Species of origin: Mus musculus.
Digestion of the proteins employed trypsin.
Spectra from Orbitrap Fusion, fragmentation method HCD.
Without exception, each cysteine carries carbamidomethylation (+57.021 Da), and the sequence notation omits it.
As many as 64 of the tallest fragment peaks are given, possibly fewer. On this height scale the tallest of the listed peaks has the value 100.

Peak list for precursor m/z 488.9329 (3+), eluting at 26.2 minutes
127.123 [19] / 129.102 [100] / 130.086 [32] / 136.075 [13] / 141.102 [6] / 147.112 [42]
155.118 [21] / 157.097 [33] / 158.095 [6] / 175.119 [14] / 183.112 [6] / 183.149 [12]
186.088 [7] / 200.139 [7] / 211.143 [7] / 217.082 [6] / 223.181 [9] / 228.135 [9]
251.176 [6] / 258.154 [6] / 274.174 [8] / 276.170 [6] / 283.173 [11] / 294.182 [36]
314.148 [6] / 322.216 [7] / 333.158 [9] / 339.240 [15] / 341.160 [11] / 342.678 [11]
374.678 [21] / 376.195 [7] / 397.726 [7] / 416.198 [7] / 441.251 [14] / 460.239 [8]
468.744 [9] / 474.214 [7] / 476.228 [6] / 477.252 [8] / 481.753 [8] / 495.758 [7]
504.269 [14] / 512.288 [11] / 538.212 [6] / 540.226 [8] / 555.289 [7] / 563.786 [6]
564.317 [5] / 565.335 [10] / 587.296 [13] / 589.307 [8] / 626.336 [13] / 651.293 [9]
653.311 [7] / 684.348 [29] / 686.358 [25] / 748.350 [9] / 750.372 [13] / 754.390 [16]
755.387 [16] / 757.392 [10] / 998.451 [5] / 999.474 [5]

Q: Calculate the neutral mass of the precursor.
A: 1463.777 Da, where the mass equals 3 times (m/z − 1.00728).

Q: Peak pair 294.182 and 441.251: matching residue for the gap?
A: Measured gap 147.069 versus residue mass 147.068: a match to phenylalanine (F).

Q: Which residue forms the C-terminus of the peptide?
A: Lysine, K.

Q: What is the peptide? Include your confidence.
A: (+26)-KIAKDEGANAFFK
ID confidence: highly likely, 90%
Runners-up: none

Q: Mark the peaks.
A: [(127.123, "a1"), (129.102, "y1-H2O"), (130.086, "y1-NH3"), (147.112, "y1"), (155.118, "b1"), (251.176, "b2-NH3"), (276.170, "y2-H2O"), (283.173, "b5-NH3++"), (294.182, "y2"), (314.148, "int(GANA)"), (322.216, "b3-NH3"), (333.158, "int(NAF)"), (339.240, "b3"), (441.251, "y3"), (468.744, "b9-NH3++"), (477.252, "b9++"), (504.269, "b10-NH3++"), (512.288, "y4"), (563.786, "y10++"), (565.335, "b5-NH3"), (626.336, "y5"), (754.390, "y7"), (998.451, "y9")]

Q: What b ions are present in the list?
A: b1, b3 and b9.

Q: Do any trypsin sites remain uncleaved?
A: 2 missed: after K1 and K4.

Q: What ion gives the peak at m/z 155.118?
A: The ion observed at m/z 155.118 is b1. It represents the first residue (K), charge 1+.

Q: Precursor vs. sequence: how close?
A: -0.3 ppm, based on a calculated m/z of 488.9330.